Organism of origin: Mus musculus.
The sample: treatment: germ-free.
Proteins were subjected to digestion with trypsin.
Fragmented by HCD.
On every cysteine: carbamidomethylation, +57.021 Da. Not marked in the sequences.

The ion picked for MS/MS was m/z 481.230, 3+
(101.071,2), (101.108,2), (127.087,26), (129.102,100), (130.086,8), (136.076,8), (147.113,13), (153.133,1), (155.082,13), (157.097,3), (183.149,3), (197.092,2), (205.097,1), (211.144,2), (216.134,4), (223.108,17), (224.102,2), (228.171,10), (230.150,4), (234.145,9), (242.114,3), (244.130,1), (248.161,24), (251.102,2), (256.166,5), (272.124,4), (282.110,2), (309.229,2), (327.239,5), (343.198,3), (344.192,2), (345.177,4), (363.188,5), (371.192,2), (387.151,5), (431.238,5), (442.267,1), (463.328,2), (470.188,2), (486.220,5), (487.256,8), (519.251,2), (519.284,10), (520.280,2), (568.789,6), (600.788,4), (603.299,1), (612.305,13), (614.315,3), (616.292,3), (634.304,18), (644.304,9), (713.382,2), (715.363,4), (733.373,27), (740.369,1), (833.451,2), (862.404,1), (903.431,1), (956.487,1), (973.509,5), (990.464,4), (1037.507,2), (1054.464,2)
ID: GPSYGM[+15.9949]SREVQSK
Match confidence: 99%
Calculated mass: 1440.6667 Da
Explained intensity: 55%
Bond coverage: 6 of 12
Organism: Mus musculus
Precursor neutral mass: 1440.668 Da
Explained peaks: 101.071: immonium Q, 101.108: immonium K, 127.087: a2, 129.102: y1-H2O, 130.086: y1-NH3, 136.076: immonium Y, 147.113: y1, 155.082: b2, 216.134: y2-H2O, 224.102: b3-H2O, 234.145: y2, 242.114: b3, 344.192: y3-H2O, 345.177: y3-NH3, 487.256: y9-CH4SO 2+, 519.251: y9 2+, 568.789: y10-CH4SO 2+, 600.788: y10 2+, 612.305: y11-CH4SO 2+, 644.304: y11 2+, 833.451: y7, 973.509: y9-CH4SO, 1037.507: y9